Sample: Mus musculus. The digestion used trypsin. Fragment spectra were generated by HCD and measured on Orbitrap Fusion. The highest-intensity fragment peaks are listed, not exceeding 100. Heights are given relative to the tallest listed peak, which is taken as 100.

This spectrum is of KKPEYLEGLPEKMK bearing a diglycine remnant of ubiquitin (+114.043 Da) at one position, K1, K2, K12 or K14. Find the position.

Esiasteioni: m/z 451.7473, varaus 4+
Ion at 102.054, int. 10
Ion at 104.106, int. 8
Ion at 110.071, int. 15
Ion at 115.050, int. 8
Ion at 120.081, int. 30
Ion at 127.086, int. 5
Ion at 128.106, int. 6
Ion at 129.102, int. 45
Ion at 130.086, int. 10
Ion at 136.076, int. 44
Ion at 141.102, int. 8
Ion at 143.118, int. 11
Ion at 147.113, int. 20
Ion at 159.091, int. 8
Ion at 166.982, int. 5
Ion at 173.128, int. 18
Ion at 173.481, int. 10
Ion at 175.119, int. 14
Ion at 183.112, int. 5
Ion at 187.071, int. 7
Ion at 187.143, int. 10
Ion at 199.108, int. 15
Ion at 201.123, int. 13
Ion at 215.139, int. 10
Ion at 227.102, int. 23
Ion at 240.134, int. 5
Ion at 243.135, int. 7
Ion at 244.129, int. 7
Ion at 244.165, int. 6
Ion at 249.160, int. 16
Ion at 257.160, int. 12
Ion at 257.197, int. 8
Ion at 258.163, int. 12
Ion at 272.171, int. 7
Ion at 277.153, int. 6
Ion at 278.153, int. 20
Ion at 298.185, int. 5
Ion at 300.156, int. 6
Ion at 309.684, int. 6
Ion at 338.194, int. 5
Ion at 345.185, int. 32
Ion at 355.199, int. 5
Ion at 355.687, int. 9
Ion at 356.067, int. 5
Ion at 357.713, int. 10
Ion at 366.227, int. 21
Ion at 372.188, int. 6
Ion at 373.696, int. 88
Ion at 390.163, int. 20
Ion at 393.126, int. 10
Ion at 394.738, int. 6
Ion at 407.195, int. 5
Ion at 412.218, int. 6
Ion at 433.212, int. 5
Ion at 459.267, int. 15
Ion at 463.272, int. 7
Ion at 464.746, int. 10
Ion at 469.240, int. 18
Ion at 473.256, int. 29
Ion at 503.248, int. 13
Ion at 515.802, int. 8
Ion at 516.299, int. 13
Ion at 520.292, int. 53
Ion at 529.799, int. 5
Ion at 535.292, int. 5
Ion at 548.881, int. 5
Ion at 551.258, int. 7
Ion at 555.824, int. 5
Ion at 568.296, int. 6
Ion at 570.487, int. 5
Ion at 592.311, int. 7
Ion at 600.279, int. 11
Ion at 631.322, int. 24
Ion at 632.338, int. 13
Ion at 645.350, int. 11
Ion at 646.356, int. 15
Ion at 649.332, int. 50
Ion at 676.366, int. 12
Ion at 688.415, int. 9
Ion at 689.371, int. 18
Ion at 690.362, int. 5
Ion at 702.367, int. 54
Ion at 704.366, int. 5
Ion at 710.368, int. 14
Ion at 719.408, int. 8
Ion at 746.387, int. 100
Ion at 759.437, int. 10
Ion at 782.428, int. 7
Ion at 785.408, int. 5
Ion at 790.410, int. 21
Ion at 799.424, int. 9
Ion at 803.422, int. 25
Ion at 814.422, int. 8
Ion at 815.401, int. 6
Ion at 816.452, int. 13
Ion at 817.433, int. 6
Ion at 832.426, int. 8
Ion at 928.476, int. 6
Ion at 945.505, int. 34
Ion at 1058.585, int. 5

Judged by y1 at 147.113 and y2 at 278.153, the fit is to K12 and not to K14. Placement on K12 fits y5^2+ at 373.696, y3 at 520.292 and y5 at 746.387; placement on K2 does not. Compatible with y5^2+ at 373.696, y3 at 520.292 and y5 at 746.387: K12. Not compatible: K1. Result: site K12, KKPEYLEGLPEK(+114.04)MK.

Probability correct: 99%
Fragment ions: imm(E) 102.054; b2^2+ 129.102; y1-NH3 130.086; imm(Y) 136.076; y1 147.113; EG internal 187.071; PE-CO internal 199.108; LE-CO internal 215.139; PE internal 227.102; LE internal 243.135; YL-CO internal 249.160; b2 257.197; YL internal 277.153; y2 278.153; LEG internal 300.156; KPE internal 355.199; EK(+114.04) internal 372.188; y5^2+ 373.696; PEY internal 390.163; b8-NH3^2+ 464.746; PEK(+114.04) internal 469.240; b8^2+ 473.256; PEYL internal 503.248; y3 520.292; b9^2+ 529.799; PEK(+114.04)M internal 600.279; y4-H2O 631.322; b5 646.356; y4 649.332; y5 746.387; b6 759.437; b8-NH3 928.476; b8 945.505; b9 1058.585